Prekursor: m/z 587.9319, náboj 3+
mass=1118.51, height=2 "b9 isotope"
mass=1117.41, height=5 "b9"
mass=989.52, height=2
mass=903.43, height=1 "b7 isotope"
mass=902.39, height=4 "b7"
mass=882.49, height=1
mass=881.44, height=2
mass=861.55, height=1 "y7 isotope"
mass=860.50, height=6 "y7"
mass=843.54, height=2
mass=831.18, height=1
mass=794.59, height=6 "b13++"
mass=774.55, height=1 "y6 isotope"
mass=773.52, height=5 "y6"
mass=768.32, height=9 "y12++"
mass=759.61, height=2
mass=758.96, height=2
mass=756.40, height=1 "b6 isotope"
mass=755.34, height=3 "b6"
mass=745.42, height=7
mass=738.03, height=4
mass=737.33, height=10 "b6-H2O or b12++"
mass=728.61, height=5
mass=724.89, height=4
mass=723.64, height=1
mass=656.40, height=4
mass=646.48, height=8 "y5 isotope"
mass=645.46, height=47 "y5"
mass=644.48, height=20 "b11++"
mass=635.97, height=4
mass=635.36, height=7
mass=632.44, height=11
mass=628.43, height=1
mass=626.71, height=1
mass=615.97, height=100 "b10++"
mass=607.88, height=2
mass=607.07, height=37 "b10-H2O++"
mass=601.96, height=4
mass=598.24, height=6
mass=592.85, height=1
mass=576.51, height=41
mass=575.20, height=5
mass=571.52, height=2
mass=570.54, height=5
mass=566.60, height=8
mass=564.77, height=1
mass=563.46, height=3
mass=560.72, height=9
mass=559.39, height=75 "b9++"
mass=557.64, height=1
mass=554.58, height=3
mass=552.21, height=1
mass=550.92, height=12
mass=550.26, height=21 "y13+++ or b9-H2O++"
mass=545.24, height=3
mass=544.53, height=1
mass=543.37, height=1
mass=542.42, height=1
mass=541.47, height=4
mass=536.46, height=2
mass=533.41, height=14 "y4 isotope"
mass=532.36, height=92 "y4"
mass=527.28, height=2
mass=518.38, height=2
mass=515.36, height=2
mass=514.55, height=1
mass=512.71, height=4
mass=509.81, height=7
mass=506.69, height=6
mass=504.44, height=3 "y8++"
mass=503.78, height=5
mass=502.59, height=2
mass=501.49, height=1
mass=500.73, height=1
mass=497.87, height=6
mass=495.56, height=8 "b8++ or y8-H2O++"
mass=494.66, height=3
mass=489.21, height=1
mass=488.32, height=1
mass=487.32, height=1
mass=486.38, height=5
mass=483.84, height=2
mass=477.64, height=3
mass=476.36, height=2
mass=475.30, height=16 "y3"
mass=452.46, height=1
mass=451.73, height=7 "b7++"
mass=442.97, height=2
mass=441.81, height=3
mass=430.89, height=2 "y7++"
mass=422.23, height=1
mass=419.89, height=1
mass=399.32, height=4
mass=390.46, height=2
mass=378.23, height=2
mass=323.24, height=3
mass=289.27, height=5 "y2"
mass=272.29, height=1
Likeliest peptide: NIHESC(pam)M(ox)SQIGWNR
P(correct): 70%
Close rivals: -
Neutral mass: 1760.774 Da

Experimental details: Sampled organism(s): Homo sapiens. Experimental condition: genotype: G6PD site-specific acetyl-lysine K408; extract: in-gel trypsin digest of G6PD band. Protein digestion was performed with trypsin. Instrument = LTQ Orbitrap; fragmentation = CID. Fragment masses are of low resolution, good to about 0.5 m/z.